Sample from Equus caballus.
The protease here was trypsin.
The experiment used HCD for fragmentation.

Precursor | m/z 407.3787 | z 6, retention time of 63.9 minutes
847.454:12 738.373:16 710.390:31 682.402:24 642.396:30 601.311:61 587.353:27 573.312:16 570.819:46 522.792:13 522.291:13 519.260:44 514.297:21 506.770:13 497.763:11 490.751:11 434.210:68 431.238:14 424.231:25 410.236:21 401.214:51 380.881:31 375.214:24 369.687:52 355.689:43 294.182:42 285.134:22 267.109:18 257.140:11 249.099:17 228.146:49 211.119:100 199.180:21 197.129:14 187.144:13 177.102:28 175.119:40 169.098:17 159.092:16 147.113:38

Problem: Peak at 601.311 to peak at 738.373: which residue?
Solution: Observed difference: 137.062. Matching residue: histidine (H). Residue mass: 137.059.

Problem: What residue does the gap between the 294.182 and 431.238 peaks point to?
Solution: A residue mass of 137.059, that of histidine (H), matches the observed gap of 137.056.

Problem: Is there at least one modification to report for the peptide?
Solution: No modification to report.

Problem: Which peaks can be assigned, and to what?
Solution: 147.113 y1; 294.182 y2; 431.238 y3; 522.291 y8++; 570.819 y9++; 380.881 y9+++; 228.146 b2; 375.214 b3; 601.311 b5; 738.373 b6; 369.687 b6++; 434.210 b7++; 490.751 b8++; 519.260 b9++; 211.119 b2-NH3; 573.312 a5; 249.099 internal EH-H2O; 257.140 internal HF-CO; 267.109 internal EH; 285.134 internal HF; 710.390 internal PQRQTV; 522.792 y8++ isotope

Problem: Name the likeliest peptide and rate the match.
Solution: ARFPEHELGFDPQRQTVHFK
Conf.: 99%

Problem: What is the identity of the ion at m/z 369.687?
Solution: m/z 369.687 is b6++: the first 6 residues (ARFPEH), charge 2+.